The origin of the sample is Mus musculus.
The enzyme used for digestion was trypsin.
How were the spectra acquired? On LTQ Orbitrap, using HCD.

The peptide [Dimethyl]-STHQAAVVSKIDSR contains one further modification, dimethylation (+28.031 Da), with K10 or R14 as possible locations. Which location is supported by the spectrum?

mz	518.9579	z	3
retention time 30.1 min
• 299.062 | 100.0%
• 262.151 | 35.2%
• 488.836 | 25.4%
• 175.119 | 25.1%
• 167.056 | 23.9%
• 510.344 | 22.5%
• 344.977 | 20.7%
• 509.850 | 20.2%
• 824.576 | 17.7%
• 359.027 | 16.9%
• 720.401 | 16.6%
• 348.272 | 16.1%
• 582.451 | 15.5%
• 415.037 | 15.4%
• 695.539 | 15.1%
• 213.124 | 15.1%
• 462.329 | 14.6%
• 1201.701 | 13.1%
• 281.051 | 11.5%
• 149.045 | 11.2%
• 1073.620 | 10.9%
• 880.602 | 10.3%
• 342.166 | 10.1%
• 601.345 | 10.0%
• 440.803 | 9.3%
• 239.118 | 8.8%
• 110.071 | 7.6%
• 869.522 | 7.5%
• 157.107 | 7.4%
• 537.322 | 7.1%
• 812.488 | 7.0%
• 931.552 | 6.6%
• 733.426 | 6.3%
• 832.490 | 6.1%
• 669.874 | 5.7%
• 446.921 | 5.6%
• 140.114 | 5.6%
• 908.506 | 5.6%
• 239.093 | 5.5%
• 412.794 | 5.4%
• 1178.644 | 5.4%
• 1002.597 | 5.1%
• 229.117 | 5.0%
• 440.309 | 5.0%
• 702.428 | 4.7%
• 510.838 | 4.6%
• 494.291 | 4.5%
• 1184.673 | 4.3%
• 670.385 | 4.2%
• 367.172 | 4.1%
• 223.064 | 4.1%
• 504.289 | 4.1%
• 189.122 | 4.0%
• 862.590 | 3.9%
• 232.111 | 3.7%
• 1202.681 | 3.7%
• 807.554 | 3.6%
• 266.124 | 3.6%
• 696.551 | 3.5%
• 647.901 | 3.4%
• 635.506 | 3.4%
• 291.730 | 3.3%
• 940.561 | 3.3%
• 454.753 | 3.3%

y1 at 175.119 and y2 at 262.151 can be matched with the modification on K10, but not with it on R14. Result: site K10, [Dimethyl]-STHQAAVVSK[Dimethyl]IDSR.

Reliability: 0.90
Peak annotations:
m/z 110.07: H immonium
m/z 157.11: y1-H2O
m/z 175.12: y1
m/z 189.12: a2
m/z 262.15: y2
m/z 367.17: THQ internal
m/z 446.92: y12 3+
m/z 537.32: y10 2+
m/z 601.35: y11 2+
m/z 669.87: y12 2+
m/z 720.40: y13 2+
m/z 733.43: y6
m/z 832.49: y7
m/z 931.55: y8
m/z 1002.60: y9
m/z 1073.62: y10
m/z 1184.67: y11-NH3
m/z 1201.70: y11